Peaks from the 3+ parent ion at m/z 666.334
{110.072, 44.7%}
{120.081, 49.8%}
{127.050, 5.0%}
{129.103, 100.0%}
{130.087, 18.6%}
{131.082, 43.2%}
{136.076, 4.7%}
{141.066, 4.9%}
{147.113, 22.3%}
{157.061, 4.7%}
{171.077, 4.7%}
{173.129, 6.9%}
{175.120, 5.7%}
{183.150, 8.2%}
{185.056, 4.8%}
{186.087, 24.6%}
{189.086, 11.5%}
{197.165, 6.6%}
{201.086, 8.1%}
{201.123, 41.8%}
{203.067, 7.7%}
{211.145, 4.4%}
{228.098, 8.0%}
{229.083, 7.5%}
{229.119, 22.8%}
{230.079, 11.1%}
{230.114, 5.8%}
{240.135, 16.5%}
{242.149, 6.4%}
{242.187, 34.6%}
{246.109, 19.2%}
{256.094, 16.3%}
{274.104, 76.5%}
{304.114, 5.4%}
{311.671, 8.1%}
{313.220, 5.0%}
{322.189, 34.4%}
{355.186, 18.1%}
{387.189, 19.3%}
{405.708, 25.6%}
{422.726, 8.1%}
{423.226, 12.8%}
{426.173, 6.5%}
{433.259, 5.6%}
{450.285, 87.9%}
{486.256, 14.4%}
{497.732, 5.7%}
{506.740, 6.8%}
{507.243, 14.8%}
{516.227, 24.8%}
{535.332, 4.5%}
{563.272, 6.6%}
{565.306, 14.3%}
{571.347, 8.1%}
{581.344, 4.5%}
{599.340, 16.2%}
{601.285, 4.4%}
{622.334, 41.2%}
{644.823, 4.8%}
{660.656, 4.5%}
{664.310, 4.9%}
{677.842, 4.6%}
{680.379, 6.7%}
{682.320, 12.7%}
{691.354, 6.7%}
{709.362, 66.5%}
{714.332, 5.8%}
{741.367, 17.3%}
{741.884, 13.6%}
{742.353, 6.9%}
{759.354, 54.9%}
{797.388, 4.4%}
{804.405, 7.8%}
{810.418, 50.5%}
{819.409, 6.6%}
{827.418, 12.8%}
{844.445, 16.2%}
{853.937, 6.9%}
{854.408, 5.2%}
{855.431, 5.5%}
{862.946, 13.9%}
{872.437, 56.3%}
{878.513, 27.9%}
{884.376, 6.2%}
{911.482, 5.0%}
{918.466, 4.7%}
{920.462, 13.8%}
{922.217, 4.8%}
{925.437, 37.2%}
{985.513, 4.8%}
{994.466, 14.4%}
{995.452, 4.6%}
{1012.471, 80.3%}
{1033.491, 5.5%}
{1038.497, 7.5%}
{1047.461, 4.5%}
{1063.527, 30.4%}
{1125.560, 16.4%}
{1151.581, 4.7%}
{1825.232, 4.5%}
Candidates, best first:
1. [+57.0215]-TDLEKDIISDTSGDFRK, probability 75%
Neutral mass: 1995.980 Da
Fragment matches:
147.113  y1 +K
450.285  y3 +FR
565.306  y4 +D
622.334  y5 +G
311.671  y5^2
709.362  y6 +S
355.186  y6^2
810.418  y7 +T
405.708  y7^2
925.437  y8 +D
1012.471  y9 +S
506.740  y9^2
1125.560  y10 +I
274.104  b2 +[+57.0215]-TD
387.189  b3 +L
516.227  b4 +E
759.354  b6 +KD
872.437  b7 +I
985.513  b8 +I
644.823  b11^2 +SDT
129.103  y1-H2O
130.087  y1-NH3
433.259  y3-NH3
691.354  y6-H2O
994.466  y9-H2O
995.452  y9-NH3
497.732  y9-H2O^2
797.388  y14-NH3^2
853.937  y15-NH3^2
256.094  b2-H2O
131.082  a1
246.109  a2
844.445  a7
660.656  precursor-NH3^3
171.077  internal TS-H2O
173.129  internal IS-CO
185.056  internal SD-H2O
189.086  internal TS
201.123  internal IS
203.067  internal SD
229.119  internal DL
304.114  internal SDT
486.256  internal DLEK
120.081  immonium F

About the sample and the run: The sample was prepared from Homo sapiens. Experimental condition: material: brain tumor tissue; clinical group: meningioma. The peptides come from proteins digested with trypsin. Data were collected with HCD fragmentation on Q Exactive.